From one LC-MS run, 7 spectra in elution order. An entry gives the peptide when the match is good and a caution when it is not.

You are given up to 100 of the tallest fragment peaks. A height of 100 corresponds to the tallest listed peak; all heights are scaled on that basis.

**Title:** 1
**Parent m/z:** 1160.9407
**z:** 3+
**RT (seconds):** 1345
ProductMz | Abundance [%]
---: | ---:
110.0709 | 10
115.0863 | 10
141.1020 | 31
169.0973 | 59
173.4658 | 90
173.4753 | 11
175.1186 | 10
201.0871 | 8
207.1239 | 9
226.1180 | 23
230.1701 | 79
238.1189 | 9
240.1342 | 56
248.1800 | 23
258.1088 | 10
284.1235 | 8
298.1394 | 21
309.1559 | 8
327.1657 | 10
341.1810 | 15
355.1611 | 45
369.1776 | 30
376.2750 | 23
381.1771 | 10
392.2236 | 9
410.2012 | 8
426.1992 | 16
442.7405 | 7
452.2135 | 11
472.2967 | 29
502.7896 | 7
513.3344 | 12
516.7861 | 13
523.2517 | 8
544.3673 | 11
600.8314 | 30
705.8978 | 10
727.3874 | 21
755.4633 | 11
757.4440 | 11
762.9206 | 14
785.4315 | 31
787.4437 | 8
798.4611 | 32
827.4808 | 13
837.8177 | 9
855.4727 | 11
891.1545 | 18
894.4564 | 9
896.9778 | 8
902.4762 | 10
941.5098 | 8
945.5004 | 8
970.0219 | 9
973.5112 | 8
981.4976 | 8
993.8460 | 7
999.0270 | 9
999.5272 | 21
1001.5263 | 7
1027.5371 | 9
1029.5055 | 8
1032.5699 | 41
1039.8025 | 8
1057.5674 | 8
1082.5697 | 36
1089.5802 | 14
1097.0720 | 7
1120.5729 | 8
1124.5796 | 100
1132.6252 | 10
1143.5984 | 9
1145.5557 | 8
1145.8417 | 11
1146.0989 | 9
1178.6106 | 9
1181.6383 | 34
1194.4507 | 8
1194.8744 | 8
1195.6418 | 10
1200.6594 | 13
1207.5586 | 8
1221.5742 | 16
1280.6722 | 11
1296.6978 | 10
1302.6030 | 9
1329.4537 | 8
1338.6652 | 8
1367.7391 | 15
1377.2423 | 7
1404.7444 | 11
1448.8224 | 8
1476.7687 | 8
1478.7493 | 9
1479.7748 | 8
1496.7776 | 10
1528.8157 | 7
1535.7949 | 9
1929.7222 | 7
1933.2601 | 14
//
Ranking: {"[+229.1629]-IEPGTAPHPAPLNTTM[+15.9949]AGPTGVPSAAAPAQNAAR at M+1": "90%"}
Chemical formula: C147[13C]4H244N43[15N]O48S
Bonds covered: 13 of 33
Identified fragments: 1124.5796 y12; 230.1701 whole tag; 240.1342 internal AAP; 1032.5699 b8; 798.4611 b6; 600.8314 b10^2+; 472.2967 b2; 226.1180 internal AGP; 727.3874 y7; 341.1810 internal GVPS; 762.9206 b13^2+; 516.7861 b8^2+; 1200.6594 b10; 1280.6722 y14; 327.1657 internal PGTA; 110.0709 imm(H); 175.1186 y1; 705.8978 b12^2+; 1535.7949 y17; 1027.5371 y11; 1178.6106 b22^2+; 284.1235 internal EPG; 1120.5729 b21-NH3^2+; 1001.5263 b18^2+

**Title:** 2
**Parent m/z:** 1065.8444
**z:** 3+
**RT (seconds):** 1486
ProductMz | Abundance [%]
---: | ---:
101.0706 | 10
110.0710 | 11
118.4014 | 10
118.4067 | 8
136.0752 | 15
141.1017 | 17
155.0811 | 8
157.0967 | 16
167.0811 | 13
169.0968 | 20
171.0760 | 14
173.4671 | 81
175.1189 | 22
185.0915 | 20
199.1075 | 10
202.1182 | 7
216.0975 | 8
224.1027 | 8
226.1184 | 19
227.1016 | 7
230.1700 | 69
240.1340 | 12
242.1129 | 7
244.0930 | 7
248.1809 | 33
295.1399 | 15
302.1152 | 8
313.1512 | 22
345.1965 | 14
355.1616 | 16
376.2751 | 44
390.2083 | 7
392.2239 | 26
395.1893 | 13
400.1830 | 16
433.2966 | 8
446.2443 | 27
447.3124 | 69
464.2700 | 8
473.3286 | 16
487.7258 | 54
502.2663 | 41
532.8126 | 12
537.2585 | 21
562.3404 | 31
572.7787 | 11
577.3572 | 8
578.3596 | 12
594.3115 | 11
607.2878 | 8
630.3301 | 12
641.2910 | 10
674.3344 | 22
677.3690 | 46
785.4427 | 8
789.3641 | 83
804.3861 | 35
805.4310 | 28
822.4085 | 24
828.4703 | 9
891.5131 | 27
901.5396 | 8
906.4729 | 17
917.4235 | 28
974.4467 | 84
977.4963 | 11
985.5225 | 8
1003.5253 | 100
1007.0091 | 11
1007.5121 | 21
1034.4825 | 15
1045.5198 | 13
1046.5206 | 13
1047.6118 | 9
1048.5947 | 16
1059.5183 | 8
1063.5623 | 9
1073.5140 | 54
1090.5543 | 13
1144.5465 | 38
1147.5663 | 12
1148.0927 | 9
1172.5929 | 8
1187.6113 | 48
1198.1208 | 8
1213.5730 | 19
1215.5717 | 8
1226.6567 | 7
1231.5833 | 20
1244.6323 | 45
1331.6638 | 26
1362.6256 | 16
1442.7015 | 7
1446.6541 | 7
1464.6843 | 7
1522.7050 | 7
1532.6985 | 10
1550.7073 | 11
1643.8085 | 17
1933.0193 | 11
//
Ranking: {"[+229.1629]-DTPMDQGVASMTSPSQSGPSPTQDDAK[+229.1629] at M+2": "99%"}
Chemical formula: C125[13C]8H215N33[15N]2O51S2
Bonds covered: 22 of 26
Identified fragments: 1003.5253 y7; 974.4467 b7; 789.3641 b5; 230.1700 whole tag; 447.3124 y2; 1073.5140 b8; 1187.6113 y9; 677.3690 y4; 1244.6323 y10; 376.2751 y1; 502.2663 y7^2+; 1144.5465 b9; 562.3404 y3; 805.4310 y5; 917.4235 b6; 446.2443 b2; 1331.6638 y11; 822.4085 y14^2+; 313.1512 internal PSQ; 674.3344 b4; 1231.5833 b10; 185.0915 internal SP; 1213.5730 b10-H2O; 1643.8085 y14; 906.4729 y6; 1362.6256 b11; 400.1830 internal DQGV; 157.0967 internal GV; 295.1399 internal PSQ-H2O; 345.1965 b1; 1046.5206 a8 isotope; 1090.5543 y8; 1045.5198 a8; 167.0811 internal SP-H2O; 594.3115 y9^2+; 1550.7073 b13; 199.1075 internal TP; 101.0706 imm(Q); 1532.6985 b13-H2O; 985.5225 y7-H2O; 216.0975 internal SQ; 155.0811 internal GP; 224.1027 internal SGP-H2O; 1442.7015 y12-NH3; 1446.6541 b12-NH3; 242.1129 internal SGP; 1522.7050 a13; 244.0930 internal DQ

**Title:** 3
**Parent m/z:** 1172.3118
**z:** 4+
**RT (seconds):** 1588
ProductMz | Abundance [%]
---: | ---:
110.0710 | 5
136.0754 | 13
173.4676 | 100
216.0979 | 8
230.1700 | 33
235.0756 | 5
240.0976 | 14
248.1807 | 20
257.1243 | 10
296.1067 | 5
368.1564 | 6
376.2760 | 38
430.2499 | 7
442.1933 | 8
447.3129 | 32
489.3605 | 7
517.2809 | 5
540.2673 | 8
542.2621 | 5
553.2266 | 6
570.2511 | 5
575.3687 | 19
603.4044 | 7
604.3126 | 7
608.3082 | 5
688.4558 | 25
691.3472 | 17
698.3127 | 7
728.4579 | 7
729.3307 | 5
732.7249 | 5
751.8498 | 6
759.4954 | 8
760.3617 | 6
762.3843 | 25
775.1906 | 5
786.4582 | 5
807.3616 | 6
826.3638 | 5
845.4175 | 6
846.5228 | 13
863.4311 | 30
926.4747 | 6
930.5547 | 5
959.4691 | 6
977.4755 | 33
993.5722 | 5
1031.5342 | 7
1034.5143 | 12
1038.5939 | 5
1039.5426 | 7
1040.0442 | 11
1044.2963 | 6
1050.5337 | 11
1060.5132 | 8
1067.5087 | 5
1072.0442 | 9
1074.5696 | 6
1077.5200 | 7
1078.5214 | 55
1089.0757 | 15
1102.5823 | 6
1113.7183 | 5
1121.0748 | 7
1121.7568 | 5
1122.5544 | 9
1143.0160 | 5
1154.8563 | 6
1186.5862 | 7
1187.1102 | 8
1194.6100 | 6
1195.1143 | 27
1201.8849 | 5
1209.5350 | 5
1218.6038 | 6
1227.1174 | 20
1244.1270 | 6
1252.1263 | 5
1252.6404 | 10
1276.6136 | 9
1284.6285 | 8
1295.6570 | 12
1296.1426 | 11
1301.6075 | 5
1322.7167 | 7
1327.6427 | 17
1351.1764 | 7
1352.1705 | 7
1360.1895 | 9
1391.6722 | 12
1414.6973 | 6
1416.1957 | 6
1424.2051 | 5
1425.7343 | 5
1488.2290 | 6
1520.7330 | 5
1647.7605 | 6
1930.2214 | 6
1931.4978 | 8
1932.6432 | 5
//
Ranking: {"[+229.1629]-EASSSATNTPTNEQQQQSNPDVNLNREETEYM[+15.9949]SALQAK[+229.1629] at M+1": "75%", "[+229.1629]-EASSSATNTPTNEQQQQSN[+0.9840]PDVNLNREETEYM[+15.9949]SALQAK[+229.1629]": "10%"}
Either deamidation, or the instrument picked a heavier isotope.
Identified fragments for the leading candidate: 1078.5214 b9; 376.2760 y1; 977.4755 b8; 230.1700 whole tag; 447.3129 y2; 863.4311 b7; 1195.1143 y19-CH4SO^2+; 762.3843 b6; 688.4558 y4; 1227.1174 y19^2+; 575.3687 y3; 1327.6427 y21^2+; 691.3472 b5; 1089.0757 y17-CH4SO^2+; 846.5228 y6; 136.0754 imm(Y); 1391.6722 y22^2+; 1295.6570 y21-CH4SO^2+; 1050.5337 a9; 1276.6136 b11; 442.1933 internal PTNE; 1060.5132 b9-H2O; 759.4954 y5; 1121.0748 y17^2+; 604.3126 b4; 1322.7167 y10-CH4SO; 698.3127 internal PTNEQQ; 430.2499 b2; 1647.7605 b14; 1218.6038 y19-NH3^2+; 959.4691 b8-H2O; 845.4175 b7-H2O; 570.2511 internal PTNEQ; 517.2809 b3; 993.5722 y7

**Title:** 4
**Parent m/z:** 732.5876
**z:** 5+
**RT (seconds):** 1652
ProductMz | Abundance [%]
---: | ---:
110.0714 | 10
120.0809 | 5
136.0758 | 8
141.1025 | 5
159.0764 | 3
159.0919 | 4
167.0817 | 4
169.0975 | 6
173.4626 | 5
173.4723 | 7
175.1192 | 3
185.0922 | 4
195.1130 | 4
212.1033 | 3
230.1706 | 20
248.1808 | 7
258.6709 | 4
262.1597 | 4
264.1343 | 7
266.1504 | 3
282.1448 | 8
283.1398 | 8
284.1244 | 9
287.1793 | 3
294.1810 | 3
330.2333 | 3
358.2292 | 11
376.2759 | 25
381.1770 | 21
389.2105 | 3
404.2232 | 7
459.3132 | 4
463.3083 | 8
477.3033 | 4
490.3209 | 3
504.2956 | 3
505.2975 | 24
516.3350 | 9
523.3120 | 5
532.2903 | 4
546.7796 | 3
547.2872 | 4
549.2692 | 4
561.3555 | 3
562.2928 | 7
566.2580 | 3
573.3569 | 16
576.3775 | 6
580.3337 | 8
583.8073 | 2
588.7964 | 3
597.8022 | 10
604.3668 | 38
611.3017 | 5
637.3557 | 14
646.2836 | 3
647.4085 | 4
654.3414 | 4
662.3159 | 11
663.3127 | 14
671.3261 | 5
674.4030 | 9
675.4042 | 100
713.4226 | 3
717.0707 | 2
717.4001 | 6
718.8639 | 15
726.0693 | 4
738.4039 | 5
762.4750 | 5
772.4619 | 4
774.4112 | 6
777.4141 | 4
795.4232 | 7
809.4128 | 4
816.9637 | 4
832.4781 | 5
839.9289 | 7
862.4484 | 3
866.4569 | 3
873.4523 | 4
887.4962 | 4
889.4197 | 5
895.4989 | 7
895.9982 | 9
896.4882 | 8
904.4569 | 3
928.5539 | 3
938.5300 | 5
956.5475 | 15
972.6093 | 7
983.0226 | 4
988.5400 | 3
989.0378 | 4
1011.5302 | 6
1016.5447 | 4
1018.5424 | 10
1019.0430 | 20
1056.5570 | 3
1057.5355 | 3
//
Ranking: {"[+229.1629]-QFVAPPSPPADPANPPVTHIEIEQTGTGGM[+15.9949]K[+229.1629] at M+1": "85%"}
Chemical formula: C157[13C]8H259N39[15N]2O50S
Bonds covered: 12 of 30
Identified fragments: 675.4042 b4; 604.3668 b3; 376.2759 y1; 505.2975 b2; 381.1770 internal PPAD; 230.1706 whole tag; 573.3569 y4-CH4SO; 956.5475 b7; 637.3557 y4; 358.2292 b1; 110.0714 imm(H); 674.4030 y5-CH4SO; 516.3350 y3-CH4SO; 284.1244 internal PAD; 283.1398 internal PAN; 580.3337 y3; 282.1448 internal PPS; 795.4232 y6; 264.1343 internal PPS-H2O; 169.0975 internal AP; 576.3775 a3; 1011.5302 y17-H2O^2+; 141.1025 internal AP-CO; 938.5300 b7-H2O; 523.3120 y2; 120.0809 imm(F); 738.4039 y5; 832.4781 y7-CH4SO; 167.0817 internal PS-H2O; 195.1130 internal PP; 459.3132 y2-CH4SO; 547.2872 internal PPSPPA; 777.4141 y6-H2O; 185.0922 internal PS; 477.3033 a2; 532.2903 internal PPVTH; 647.4085 a4; 772.4619 b5; 549.2692 internal PPADPA; 262.1597 y2^2+; 389.2105 y6-H2O^2+; 159.0764 internal TG; 294.1810 internal PPV; 566.2580 internal PADPAN; 212.1033 internal NP; 330.2333 a1; 266.1504 internal APP

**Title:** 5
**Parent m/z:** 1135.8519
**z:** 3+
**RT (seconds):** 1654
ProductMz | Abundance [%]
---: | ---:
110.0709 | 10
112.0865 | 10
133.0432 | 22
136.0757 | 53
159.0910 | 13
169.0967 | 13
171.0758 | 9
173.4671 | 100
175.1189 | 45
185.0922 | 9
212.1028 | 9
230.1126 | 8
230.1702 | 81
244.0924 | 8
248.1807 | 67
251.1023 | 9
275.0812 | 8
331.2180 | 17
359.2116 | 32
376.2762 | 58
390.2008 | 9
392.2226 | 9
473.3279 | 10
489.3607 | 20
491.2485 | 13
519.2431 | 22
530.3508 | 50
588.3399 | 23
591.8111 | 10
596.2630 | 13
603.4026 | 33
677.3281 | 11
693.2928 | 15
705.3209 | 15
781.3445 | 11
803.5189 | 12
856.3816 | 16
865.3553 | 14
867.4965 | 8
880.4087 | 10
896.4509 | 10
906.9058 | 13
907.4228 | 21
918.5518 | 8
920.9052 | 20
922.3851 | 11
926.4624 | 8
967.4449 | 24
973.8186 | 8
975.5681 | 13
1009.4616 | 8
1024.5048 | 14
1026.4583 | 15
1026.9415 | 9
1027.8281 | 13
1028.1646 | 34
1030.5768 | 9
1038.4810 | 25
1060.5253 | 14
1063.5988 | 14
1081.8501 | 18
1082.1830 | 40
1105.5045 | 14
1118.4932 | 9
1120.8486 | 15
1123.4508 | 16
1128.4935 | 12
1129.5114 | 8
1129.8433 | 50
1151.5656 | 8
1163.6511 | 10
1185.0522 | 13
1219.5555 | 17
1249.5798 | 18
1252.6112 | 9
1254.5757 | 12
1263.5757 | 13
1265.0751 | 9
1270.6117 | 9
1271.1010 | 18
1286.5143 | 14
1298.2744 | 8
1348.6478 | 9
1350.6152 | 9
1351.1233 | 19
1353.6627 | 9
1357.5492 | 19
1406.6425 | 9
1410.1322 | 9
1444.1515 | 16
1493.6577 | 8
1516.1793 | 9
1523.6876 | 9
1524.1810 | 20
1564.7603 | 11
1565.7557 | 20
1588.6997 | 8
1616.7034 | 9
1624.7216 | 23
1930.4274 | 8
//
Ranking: {"[+229.1629]-EC[+57.0215]WC[+57.0215]GNSYAPTREPNTTLASVANC[+57.0215]NFR at M+1": "90%"}
Chemical formula: C140[13C]4H219N42[15N]O47S3
Bonds covered: 20 of 26
Identified fragments: 230.1702 whole tag; 136.0757 imm(Y); 1129.8433 prec-NH3^3+; 175.1189 y1; 359.2116 b1; 1038.4810 y9; 967.4449 y8; 519.2431 b2; 133.0432 imm(C(cam)); 1565.7557 y14 isotope; 920.9052 b13^2+; 1524.1810 y26^2+ isotope; 1351.1233 y24^2+ isotope; 1357.5492 b9; 1219.5555 b19^2+; 331.2180 a1; 856.3816 b12^2+; 1123.4508 b7; 1026.4583 b15^2+; 705.3209 b3; 1286.5143 b8; 865.3553 b4; 1024.5048 y18^2+; 1185.0522 y21^2+; 159.0910 imm(W); 491.2485 a2; 596.2630 y4; 1254.5757 b20-NH3^2+; 781.3445 y6; 922.3851 b5; 677.3281 y12^2+; 1564.7603 y14; 880.4087 y7; 112.0865 imm(R-NH3); 1353.6627 y12; 1118.4932 b17-H2O^2+; 1523.6876 y26^2+; 1252.6112 y11; 1350.6152 y24^2+; 1270.6117 y23^2+; 1151.5656 y10; 1129.5114 prec-H2O^3+

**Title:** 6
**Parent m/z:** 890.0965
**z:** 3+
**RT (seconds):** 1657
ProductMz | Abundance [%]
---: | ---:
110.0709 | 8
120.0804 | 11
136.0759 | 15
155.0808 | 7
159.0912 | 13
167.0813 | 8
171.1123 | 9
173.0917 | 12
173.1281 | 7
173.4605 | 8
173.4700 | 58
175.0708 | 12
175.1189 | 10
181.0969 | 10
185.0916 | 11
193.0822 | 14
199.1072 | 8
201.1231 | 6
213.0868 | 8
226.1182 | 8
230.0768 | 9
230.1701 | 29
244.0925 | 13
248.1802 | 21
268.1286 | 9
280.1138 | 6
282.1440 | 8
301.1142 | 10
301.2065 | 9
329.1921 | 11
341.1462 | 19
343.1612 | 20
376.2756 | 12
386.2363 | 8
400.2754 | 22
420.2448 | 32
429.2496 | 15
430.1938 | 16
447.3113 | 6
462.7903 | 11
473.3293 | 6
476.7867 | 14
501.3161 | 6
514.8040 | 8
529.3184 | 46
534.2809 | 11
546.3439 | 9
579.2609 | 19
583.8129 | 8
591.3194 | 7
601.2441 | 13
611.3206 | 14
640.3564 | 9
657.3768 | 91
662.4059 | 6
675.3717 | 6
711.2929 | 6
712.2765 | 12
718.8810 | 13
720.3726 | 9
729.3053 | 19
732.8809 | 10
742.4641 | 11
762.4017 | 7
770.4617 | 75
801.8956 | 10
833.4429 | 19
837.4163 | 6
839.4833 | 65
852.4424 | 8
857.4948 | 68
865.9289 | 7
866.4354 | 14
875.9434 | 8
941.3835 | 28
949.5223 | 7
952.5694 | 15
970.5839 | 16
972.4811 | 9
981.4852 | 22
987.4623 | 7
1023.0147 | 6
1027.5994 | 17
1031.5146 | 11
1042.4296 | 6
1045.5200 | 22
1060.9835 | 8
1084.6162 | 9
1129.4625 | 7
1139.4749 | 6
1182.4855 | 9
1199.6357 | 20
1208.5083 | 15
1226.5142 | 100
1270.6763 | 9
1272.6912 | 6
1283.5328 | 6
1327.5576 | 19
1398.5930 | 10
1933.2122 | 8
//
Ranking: {"[+229.1629]-AVEQLSLGGDAATPSTPDQPTTSSS, carrying a sodium ion in place of a proton (+21.982 Da) at an undetermined site": "90%"}
Identified fragments: 1226.5142 y12; 657.3768 b4; 770.4617 b5; 857.4948 b6; 839.4833 b6-H2O; 529.3184 b3; 230.1701 whole tag; 941.3835 y9; 400.2754 b2; 1199.6357 b10; 343.1612 internal LGGD; 1327.5576 y13; 579.2609 y6; 1027.5994 b8; 970.5839 b7; 952.5694 b7-H2O; 1208.5083 y12-H2O; 193.0822 y2; 244.0925 internal GDA; 173.0917 internal AT; 175.0708 y2-H2O; 185.0916 internal PS; 742.4641 a5; 301.1142 internal GGDA; 181.0969 internal TP-H2O; 1398.5930 y14; 230.0768 internal GGD; 301.2065 b1; 171.1123 internal LG; 1084.6162 b9; 1270.6763 b11; 640.3564 b4-NH3; 199.1072 internal TP; 167.0813 internal PS-H2O; 226.1182 internal QP; 173.1281 internal LS-CO; 1129.4625 y11; 155.0808 internal AT-H2O; 280.1138 y3; 201.1231 internal LS; 1042.4296 y10

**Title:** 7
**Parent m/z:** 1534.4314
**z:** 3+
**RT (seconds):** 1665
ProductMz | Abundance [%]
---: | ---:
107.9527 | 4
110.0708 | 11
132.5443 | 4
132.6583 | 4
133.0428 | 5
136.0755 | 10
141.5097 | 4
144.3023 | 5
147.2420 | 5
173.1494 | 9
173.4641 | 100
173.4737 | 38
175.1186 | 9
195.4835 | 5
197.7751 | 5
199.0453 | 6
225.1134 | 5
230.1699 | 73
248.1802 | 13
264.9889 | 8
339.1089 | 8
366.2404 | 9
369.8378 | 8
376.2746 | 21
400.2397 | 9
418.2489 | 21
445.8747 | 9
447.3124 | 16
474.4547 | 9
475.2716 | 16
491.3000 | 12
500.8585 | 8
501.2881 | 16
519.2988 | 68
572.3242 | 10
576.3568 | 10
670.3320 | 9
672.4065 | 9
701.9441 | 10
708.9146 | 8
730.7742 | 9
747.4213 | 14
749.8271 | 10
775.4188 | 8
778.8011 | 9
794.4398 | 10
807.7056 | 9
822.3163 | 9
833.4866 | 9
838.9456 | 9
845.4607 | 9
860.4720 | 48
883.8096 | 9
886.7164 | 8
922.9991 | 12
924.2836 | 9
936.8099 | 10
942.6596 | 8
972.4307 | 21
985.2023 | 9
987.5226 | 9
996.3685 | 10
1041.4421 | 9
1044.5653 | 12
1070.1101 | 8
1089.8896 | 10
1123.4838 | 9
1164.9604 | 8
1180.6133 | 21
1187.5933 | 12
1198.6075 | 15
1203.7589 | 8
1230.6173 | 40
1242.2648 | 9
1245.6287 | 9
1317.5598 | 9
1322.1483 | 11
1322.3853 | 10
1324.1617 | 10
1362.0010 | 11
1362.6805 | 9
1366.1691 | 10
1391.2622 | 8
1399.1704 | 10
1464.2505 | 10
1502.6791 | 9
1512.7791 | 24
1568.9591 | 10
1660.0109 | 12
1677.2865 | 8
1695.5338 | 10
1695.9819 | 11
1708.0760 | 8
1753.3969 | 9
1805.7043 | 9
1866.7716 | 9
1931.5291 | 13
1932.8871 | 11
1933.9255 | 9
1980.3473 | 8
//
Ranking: {"[+229.1629]-STTPPFPTESTDSPPVSGPEPAAFEEQK[+229.1629]PQEEGNEAK[+229.1629] at M+1": "85%"}
Chemical formula: C193[13C]12H314N45[15N]3O71
Bonds covered: 12 of 36
Identified fragments: 230.1699 whole tag; 519.2988 b3; 860.4720 b6; 1230.6173 y9; 418.2489 b2; 376.2746 y1; 1180.6133 y17^2+; 447.3124 y2; 501.2881 b3-H2O; 747.4213 y5; 922.9991 y12^2+; 491.3000 a3; 794.4398 y10^2+; 576.3568 y3; 400.2397 b2-H2O; 987.5226 y13^2+

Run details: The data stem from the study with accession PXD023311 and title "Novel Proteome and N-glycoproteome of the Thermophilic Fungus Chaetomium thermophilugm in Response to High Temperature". Sample: Thermochaetoides thermophila. The sample: strain: CGMCC 3.17990; material: mycelium; medium: CCM medium; time: 3 days growth; temperature: 30, 50 and 55 °C mixed in one TMT set; fraction: 2. Proteolysis: trypsin. Fragmentation was carried out by HCD, with Q Exactive Plus as the instrument.